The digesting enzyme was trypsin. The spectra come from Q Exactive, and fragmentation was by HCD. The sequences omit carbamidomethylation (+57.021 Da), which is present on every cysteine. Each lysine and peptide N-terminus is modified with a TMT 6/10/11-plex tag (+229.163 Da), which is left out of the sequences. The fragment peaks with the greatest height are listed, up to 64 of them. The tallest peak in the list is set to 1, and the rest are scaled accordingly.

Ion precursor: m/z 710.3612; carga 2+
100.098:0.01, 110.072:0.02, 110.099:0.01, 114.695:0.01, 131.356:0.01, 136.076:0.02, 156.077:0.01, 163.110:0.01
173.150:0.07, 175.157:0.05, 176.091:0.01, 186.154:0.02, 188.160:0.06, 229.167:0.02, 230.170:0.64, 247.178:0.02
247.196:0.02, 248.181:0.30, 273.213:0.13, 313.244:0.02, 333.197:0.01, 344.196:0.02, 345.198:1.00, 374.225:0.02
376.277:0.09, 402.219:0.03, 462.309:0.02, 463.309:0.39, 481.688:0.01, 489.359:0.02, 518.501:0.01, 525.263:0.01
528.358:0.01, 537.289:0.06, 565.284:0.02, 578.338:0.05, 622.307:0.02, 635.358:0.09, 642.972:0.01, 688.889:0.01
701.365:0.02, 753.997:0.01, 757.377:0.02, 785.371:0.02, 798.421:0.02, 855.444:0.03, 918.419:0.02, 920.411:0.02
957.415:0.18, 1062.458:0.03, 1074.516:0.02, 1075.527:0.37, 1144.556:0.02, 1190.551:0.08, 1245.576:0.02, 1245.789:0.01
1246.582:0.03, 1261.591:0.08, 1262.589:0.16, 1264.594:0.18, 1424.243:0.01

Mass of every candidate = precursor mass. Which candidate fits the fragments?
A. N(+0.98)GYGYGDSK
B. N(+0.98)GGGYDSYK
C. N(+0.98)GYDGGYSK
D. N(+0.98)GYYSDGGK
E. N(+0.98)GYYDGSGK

N(+0.98)GYGYGDSK, candidate A.

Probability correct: 99%
Fragment ions:
imm. Y: 136.076
tag ion: 230.170
b1: 345.198
a2: 374.225
y1: 376.277
b2: 402.219
y2: 463.309
a3: 537.289
b3: 565.284
y3: 578.338
b4: 622.307
y4: 635.358
prec-H2O++: 701.365
a5: 757.377
b5: 785.371
y5: 798.421
y6: 855.444
b7: 957.415
y8: 1075.527